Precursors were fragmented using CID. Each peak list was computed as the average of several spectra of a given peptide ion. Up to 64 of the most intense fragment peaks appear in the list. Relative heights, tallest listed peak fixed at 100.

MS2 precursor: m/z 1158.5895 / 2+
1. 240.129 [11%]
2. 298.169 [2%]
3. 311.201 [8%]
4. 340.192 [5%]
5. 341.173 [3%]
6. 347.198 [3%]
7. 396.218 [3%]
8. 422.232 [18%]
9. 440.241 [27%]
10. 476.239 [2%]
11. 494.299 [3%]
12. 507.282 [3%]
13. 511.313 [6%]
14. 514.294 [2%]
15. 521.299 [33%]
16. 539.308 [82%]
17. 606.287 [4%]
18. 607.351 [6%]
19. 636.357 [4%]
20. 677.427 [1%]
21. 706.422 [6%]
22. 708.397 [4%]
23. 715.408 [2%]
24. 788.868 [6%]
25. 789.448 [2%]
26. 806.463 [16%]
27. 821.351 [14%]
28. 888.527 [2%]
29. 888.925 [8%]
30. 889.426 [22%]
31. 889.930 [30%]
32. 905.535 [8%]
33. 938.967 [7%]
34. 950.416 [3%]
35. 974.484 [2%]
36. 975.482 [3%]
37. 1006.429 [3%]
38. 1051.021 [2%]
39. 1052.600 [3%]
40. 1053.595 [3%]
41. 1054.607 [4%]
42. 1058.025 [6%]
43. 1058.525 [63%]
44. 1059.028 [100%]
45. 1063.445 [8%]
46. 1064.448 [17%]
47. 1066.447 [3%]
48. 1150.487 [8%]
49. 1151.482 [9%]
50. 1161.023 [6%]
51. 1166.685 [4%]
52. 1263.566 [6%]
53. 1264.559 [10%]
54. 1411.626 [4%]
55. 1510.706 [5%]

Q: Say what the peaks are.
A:
347.198: y3
476.239: y4
821.351: y7
950.416: y8
1064.448: y10
1151.482: y11
1264.559: y12
1411.626: y13
1510.706: y14
889.426: y17++
938.967: y18++
974.484: y19++
1058.525: y21++
298.169: b3
440.241: b5
539.308: b6
636.357: b7
806.463: b9
905.535: b10
1052.600: b11
422.232: b5-H2O
521.299: b6-H2O
511.313: a6
240.129: PAA internal
507.282: PAAVPA internal
514.294: PAVVF internal
889.930: y17++ M+1
1053.595: b11 M+1
1054.607: b11 M+2
1059.028: y21++ M+1

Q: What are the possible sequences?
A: TVPAAVPAVVFLSGGQ[Deamidated]SEEEATR
Assignment confidence: 0.99
Alternative assignments: none in contention